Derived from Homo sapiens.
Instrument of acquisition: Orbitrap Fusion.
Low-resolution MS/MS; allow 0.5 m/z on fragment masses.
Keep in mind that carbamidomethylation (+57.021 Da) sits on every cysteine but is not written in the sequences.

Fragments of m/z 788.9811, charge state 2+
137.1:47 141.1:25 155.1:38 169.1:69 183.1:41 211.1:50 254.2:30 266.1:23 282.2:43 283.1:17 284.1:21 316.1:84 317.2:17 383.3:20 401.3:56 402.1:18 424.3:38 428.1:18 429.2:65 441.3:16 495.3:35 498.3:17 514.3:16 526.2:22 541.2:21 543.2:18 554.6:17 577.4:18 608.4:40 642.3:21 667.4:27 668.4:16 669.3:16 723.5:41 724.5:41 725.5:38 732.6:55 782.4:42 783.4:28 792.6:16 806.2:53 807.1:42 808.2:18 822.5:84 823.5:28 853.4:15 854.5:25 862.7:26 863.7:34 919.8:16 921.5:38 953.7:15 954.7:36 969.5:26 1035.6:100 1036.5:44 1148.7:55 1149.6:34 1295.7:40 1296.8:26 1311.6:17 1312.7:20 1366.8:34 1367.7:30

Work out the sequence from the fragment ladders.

The precursor at m/z 788.9811 with charge 2+ has a neutral mass of 1575.948 Da.

y series, C-terminal end first, starting from the mass of water plus a proton (19.018):
y ion 155.1: +136.1 = a gap (residues unknown)
y ion 424.3: +269.2 = a gap that could be L/I + R
y ion 495.3: +71.0 = A
y ion 608.4: +113.1 = L/I
y ion 723.5: +115.1 = D
y ion 822.5: +99.0 = V
y ion 921.5: +99.0 = V
y ion 1035.6: +114.1 = N
y ion 1148.7: +113.1 = L/I
y ion 1295.7: +147.0 = F
y ion 1366.8: +71.1 = A
Step from the last y ion to MH+: 210.2 = a gap that could be L/I + P

Here is the b series, read from the N-terminus and starting from a proton (1.007):
b2 211.1: +210.1 = a gap that could be L/I + P
b3 282.2: +71.1 = A
b4 429.2: +147.0 = F
b ion 854.5: +425.3 = a gap (residues unknown)
b ion 969.5: +115.0 = D

Putting the steps together: (210.1 Da)AFLNVVDLA(269.2 Da)(136.1 Da). This is not a full sequence. Each L may be isoleucine.

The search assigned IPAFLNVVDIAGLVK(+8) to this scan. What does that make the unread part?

210.1: IP, 210.137 by calculation
269.2: GLV, 269.174 by calculation
136.1: K(+8), 136.109 by calculation
Whole peptide: calculated 1575.948 Da, measured 1575.948.

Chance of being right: 0.99
Explained peaks:
mz,ion
137.1,y1-H2O
155.1,y1
183.1,a2
211.1,b2
254.2,y2 or a3
282.2,b3
401.3,a4
424.3,y4
429.2,b4
495.3,y5
514.3,a5
608.4,y6
723.5,y7
732.6,y14 2+
822.5,y8
823.5,y8 isotope
854.5,b8
921.5,y9
969.5,b9
1035.6,y10
1036.5,y10 isotope
1148.7,y11
1149.6,y11 isotope
1295.7,y12
1296.8,y12 isotope
1366.8,y13
1367.7,y13 isotope